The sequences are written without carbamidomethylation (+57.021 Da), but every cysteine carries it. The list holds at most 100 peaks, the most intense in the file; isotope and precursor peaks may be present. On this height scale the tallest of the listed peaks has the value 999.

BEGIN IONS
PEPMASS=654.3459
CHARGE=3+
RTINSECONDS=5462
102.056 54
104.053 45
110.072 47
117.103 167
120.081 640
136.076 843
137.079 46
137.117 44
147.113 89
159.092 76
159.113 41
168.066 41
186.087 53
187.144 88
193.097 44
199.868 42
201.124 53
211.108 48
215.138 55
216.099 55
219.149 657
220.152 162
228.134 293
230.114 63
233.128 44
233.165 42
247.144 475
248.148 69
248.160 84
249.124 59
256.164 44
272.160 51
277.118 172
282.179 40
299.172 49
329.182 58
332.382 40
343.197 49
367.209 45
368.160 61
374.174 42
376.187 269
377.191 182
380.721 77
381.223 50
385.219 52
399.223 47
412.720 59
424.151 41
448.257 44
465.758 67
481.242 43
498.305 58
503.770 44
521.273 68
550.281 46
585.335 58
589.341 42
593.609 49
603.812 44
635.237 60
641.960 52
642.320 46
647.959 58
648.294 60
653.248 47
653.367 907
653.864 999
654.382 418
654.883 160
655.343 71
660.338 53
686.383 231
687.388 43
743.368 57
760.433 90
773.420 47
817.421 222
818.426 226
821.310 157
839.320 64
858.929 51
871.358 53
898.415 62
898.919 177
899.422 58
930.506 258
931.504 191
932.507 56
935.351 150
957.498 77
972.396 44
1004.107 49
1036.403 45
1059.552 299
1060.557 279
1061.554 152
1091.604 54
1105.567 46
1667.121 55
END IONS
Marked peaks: 147.113 -> y1, 248.160 -> y2, 385.219 -> y3, 498.305 -> y4, 585.335 -> y5, 686.383 -> y6, 817.421 -> y7, 930.506 -> y8, 465.758 -> y8 2+, 1059.552 -> y9, 603.812 -> y10 2+, 399.223 -> b4, 367.209 -> y3-H2O, 521.273 -> y9-H2O 2+, 374.174 -> internal-ELM, 376.187 -> internal-VFE, 102.056 -> immonium E, 104.053 -> immonium M, 110.072 -> immonium H, 120.081 -> immonium F, 687.388 -> y6 iso1, 818.426 -> y7 iso1, 931.504 -> y8 iso1, 932.507 -> y8 iso2, 1060.557 -> y9 iso1, 1061.554 -> y9 iso2
Candidate sequences:
1. VAVQ[Deamidated]EKVFELMTSLHTK | 0.75
2. VAVQEKVFELMTSLHTK picked at isotope +1 | 0.15
Observed mass: 1960.016 Da

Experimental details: Sample organism: Homo sapiens. The sample: material: cells; strain: 143B.TK- and its rho0 derivative (mixed); method: SILAC labelling, Q Exactive; silac mix: rho0 cells versus parental 143B.TK- cells. Fragmentation | HCD.